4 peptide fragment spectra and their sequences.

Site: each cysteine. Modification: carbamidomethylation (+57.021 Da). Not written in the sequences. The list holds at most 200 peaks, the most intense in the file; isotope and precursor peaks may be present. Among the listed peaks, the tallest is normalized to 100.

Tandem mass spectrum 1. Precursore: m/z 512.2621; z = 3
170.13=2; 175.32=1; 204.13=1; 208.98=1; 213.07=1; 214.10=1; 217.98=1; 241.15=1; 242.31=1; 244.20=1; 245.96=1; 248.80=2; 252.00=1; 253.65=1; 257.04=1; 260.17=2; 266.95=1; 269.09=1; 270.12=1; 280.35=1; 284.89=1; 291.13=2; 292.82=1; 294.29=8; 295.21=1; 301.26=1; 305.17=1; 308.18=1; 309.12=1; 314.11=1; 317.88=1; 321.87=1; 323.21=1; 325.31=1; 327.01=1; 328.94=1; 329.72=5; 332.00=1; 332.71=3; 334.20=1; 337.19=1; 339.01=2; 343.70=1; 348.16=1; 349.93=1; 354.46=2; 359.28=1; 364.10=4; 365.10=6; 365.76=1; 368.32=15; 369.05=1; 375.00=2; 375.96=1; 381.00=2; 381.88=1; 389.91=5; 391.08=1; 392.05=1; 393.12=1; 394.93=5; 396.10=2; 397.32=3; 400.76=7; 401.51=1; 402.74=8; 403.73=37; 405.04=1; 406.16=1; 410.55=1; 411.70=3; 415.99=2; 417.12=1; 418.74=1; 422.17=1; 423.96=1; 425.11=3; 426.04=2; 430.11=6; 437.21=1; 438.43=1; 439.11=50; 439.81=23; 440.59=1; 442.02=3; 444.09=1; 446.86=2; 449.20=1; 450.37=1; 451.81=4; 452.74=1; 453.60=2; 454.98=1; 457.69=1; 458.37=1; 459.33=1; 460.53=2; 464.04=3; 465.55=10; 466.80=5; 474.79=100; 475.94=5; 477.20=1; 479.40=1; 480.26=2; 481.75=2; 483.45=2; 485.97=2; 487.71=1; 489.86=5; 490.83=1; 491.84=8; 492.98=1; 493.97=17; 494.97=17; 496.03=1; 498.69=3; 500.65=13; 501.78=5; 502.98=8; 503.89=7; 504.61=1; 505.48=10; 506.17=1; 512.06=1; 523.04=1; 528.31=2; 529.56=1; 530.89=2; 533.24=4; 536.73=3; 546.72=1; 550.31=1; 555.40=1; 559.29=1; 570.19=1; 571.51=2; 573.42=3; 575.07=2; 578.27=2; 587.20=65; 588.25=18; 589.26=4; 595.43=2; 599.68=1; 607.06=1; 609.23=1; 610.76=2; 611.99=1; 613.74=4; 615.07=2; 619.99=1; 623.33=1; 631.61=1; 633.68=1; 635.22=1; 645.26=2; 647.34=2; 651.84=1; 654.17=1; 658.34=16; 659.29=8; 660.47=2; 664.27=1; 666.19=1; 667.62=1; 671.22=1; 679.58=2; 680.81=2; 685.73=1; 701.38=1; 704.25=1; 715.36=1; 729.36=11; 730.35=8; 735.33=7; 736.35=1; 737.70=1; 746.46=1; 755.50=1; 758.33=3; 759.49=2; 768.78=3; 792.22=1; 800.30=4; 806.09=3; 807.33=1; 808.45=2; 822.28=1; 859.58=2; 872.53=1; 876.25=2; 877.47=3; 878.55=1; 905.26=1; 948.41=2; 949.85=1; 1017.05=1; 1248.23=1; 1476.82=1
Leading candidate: AAHAGAGAGAAAAPAAGSGK
Conf.: probable
Other candidates: nothing close
Modifications: none
Elemental formula: C63H103N23O22
Share of listed intensity explained: 51%
Bond coverage: 7 of 19
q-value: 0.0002
Organism: Chlamydomonas reinhardtii
Observed mass: 1533.764 Da
Assignments:
y_3	291.13
y_7 2+	294.29
y_8 2+	329.72
b_9 2+	332.71
b_10 2+	368.32
y_10 2+	400.76
b_11 2+	403.73
b_12 2+	439.11
b_13 2+	474.79
y_13 2+	500.65
y_7	587.20
y_7 M+1	588.25
y_8	658.34
y_8 M+1	659.29
y_9	729.36
b_10	735.33
b_10 M+1	736.35
y_10	800.30
b_12	877.47
b_12 M+1	878.55

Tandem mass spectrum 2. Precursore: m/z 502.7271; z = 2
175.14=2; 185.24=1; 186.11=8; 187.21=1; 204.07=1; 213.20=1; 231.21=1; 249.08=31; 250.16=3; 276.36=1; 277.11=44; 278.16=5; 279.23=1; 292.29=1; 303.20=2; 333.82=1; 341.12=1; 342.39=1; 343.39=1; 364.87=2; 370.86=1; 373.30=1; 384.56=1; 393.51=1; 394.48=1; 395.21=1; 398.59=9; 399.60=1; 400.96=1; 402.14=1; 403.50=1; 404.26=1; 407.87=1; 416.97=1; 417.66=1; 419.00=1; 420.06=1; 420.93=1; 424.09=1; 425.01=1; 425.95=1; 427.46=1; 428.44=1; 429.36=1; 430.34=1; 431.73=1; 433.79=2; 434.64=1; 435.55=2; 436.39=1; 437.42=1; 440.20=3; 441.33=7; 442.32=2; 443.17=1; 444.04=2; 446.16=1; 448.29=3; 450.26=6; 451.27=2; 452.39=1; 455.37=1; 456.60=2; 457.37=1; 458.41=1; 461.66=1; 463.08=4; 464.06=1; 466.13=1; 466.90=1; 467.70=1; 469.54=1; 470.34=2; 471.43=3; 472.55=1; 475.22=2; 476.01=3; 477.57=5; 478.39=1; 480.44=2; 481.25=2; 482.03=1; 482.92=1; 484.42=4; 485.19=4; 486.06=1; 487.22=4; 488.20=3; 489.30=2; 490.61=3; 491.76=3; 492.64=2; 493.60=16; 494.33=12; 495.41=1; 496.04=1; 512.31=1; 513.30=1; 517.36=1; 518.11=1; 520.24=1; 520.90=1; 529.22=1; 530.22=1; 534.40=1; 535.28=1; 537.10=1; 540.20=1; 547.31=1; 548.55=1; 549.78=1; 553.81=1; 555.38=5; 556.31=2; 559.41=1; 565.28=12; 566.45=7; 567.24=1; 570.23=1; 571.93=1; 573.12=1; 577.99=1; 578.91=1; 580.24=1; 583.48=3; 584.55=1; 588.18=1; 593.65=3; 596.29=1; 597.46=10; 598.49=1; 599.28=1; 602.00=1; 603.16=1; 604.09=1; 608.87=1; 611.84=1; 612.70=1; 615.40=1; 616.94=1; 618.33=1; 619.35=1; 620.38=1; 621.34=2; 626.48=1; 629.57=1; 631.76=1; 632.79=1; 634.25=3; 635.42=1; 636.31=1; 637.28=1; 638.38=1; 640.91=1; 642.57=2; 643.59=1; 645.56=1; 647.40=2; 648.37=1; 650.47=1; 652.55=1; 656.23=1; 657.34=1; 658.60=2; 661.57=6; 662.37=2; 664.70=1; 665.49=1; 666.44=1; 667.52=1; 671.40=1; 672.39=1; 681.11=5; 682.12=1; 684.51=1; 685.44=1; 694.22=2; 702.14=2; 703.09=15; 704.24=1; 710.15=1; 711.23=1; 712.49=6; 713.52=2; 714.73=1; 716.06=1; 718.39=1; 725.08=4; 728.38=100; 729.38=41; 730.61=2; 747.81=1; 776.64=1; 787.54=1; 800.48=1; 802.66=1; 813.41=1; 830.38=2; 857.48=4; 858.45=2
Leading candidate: FEYDFQR
Conf.: secure
Other candidates: nothing close
Modifications: none
Elemental formula: C47H61N11O14
Share of listed intensity explained: 47%
Bond coverage: 5 of 6
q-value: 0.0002
Organism: Chlamydomonas reinhardtii
Observed mass: 1003.440 Da
Assignments:
a_2	249.08
b_2	277.11
y_2	303.20
b_3	440.20
y_3	450.26
y_3 M+1	451.27
p-H2O 2+	493.60
y_4	565.28
y_5	728.38
y_5 M+1	729.38
y_6	857.48
y_6 M+1	858.45

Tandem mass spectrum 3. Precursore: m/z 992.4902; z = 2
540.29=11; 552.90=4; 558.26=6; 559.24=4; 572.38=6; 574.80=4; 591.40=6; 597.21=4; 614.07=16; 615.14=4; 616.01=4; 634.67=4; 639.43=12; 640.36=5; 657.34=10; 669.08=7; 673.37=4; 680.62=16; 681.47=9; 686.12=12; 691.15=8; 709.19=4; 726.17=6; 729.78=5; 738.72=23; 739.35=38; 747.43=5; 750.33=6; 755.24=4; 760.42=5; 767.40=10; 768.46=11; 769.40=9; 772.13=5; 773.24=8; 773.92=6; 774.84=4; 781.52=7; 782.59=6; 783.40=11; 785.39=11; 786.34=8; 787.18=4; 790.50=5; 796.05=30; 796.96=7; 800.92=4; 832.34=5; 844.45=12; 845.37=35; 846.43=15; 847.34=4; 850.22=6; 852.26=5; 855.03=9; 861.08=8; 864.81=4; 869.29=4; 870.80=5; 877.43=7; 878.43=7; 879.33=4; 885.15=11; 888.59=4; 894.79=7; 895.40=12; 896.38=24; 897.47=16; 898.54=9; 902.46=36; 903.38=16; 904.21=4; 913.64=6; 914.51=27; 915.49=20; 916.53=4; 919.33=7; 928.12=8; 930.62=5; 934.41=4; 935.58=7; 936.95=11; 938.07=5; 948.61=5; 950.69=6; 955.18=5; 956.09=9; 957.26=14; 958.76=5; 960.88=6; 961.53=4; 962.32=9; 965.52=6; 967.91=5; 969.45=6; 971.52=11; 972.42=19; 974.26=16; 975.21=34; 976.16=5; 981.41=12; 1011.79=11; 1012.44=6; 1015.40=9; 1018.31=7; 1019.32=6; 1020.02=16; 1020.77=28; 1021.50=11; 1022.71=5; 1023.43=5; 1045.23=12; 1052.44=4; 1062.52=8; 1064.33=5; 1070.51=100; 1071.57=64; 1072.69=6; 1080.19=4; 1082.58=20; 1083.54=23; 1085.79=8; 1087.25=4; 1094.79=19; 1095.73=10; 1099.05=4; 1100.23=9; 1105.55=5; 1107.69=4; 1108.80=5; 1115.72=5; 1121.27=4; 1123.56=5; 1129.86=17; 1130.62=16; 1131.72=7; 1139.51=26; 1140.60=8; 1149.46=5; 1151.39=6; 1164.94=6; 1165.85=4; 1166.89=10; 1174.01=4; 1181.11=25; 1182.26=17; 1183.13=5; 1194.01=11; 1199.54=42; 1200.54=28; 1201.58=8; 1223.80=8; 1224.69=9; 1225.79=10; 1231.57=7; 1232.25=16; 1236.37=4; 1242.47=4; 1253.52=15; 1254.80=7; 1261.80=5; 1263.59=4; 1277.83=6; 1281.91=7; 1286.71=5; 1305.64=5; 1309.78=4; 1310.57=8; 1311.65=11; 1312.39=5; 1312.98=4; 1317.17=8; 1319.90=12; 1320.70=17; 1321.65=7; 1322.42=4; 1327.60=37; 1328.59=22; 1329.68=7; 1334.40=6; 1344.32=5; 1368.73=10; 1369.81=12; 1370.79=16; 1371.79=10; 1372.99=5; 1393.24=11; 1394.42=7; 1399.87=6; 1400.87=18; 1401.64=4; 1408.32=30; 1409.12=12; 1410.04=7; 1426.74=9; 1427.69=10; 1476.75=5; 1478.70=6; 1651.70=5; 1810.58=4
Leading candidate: SAASQLVQEPAGPGPSSSSAR
Conf.: probable
Other candidates: nothing close
Modifications: none
Elemental formula: C81H134N26O32
Share of listed intensity explained: 29%
Bond coverage: 7 of 20
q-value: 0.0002
Organism: Chlamydomonas reinhardtii
Observed mass: 1982.966 Da
Assignments:
b_6-H2O	540.29
b_6	558.26
b_7	657.34
b_8-H2O	767.40
b_8-NH3	768.46
b_8	785.39
y_9	845.37
y_9 M+1	846.43
b_9-H2O	896.38
y_10	902.46
y_10 M+1	903.38
b_9	914.51
b_9 M+1	915.49
y_12	1070.51
y_12 M+1	1071.57
b_11	1082.58
b_12	1139.51
b_12 M+1	1140.60
y_13	1199.54
y_13 M+1	1200.54
y_14-NH3	1310.57
y_14	1327.60
y_14 M+1	1328.59
y_15	1426.74
b_18	1651.70

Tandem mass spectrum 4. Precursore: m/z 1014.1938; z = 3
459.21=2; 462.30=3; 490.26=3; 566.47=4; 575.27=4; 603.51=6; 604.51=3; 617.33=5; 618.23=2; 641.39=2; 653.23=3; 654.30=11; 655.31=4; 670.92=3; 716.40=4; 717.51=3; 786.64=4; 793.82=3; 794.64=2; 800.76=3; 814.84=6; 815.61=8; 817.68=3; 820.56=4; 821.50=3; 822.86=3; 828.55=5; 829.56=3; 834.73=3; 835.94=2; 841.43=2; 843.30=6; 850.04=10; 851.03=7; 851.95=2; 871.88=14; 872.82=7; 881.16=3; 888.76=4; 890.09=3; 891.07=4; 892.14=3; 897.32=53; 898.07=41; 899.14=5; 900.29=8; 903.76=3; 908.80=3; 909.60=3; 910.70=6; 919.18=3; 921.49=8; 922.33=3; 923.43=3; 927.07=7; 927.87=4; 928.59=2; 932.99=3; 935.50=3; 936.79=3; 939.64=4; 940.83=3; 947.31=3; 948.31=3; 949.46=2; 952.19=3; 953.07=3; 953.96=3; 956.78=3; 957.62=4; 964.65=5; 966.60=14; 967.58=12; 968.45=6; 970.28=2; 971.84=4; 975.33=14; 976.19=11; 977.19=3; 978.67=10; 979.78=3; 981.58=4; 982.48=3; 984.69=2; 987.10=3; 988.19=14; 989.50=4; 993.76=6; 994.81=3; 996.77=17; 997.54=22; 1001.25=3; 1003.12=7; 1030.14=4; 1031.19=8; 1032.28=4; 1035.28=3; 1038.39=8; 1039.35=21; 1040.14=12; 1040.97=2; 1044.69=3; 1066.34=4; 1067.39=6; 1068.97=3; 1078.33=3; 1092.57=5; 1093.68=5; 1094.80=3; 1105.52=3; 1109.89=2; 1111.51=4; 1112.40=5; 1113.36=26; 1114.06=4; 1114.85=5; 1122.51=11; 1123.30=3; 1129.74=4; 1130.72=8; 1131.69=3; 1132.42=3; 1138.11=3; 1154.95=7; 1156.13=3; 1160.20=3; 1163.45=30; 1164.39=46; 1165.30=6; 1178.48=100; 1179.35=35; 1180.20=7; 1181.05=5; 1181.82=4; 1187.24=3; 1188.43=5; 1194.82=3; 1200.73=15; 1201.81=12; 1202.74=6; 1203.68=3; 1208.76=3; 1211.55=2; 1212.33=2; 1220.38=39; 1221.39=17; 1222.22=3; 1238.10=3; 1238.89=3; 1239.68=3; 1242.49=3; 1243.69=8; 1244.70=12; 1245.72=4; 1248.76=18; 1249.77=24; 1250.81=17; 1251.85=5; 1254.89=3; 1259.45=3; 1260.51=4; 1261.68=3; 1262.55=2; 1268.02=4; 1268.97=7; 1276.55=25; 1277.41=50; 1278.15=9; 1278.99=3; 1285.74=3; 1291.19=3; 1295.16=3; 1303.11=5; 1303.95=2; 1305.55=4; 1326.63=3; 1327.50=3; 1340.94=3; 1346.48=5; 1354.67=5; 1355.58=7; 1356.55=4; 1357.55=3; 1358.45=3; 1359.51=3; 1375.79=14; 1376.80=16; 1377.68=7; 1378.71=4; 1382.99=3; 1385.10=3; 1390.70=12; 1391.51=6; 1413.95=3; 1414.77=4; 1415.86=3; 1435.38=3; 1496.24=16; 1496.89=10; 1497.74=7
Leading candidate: VYAGVLITM(ox)QRPPNAGLNYGPFVEYVR
Conf.: secure
Other candidates: nothing close
Modifications: oxidation on M9
Elemental formula: C140H214N36O38S
Share of listed intensity explained: 13%
Bond coverage: 7 of 26
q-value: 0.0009
Organism: Chlamydomonas reinhardtii
Observed mass: 3039.560 Da
Assignments:
b_5	490.26
b_7	716.40
y_16 2+	897.32
y_8	966.60
y_17 2+ or y_26-H2O 3+	975.33
y_18 2+	1039.35
b_10	1092.57
y_20 2+	1163.45
y_10	1243.69
b_11	1248.76
y_22 2+	1276.55

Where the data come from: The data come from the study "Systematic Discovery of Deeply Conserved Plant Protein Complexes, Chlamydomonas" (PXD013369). Species: Chlamydomonas reinhardtii. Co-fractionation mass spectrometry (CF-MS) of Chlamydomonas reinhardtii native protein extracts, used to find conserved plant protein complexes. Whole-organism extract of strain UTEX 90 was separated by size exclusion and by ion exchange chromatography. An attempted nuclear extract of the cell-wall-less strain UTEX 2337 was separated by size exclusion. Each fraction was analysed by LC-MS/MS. The enzyme used for digestion was trypsin. Fragment masses are of low resolution, good to about 0.5 m/z.